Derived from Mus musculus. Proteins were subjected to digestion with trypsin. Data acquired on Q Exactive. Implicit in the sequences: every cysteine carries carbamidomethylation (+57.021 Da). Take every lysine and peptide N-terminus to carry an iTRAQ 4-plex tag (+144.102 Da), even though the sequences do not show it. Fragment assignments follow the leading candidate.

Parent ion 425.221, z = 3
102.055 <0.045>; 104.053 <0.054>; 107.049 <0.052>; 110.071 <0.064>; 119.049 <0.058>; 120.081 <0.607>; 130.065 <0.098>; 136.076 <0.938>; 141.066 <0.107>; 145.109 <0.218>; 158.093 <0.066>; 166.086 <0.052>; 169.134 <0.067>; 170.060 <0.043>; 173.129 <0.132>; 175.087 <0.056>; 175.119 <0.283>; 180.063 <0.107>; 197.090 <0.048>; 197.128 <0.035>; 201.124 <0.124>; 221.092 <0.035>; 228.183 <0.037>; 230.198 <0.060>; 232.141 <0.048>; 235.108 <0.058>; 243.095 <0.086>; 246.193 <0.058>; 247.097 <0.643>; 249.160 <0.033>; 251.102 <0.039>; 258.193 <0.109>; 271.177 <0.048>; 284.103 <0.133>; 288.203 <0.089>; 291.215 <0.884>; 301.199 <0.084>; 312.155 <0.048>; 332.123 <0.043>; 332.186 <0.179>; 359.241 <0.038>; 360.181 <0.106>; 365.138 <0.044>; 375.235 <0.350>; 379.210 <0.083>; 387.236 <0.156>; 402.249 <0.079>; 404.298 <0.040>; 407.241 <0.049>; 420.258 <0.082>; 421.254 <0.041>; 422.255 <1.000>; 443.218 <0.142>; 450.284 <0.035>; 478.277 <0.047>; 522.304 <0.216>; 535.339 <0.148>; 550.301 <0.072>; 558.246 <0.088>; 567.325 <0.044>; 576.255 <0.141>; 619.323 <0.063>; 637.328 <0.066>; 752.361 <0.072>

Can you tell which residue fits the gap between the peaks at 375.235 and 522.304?
The step is 147.069; phenylalanine (F) has residue mass 147.068 and matches it.

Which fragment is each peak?
175.119 = y1 +R, 288.203 = y2 +I, 375.235 = y3 +S, 522.304 = y4 +F, 258.193 = b1 +L, 387.236 = b2 +E, 550.301 = b3 +Y, 637.328 = b4 +S, 752.361 = b5 +D, 158.093 = y1-NH3, 271.177 = y2-NH3, 619.323 = b4-H2O, 230.198 = a1, 359.241 = a2, 102.055 = E immonium, 120.081 = F immonium, 136.076 = Y immonium, 145.109 = tag ion

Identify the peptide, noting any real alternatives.
LEYSDFSIR
P(correct): 99%

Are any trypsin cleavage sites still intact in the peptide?
None present.

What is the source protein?
Acylphosphatase-2 (Acyp2, P56375), residues 97 to 105.

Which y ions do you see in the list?
y1, y2, y3 and y4.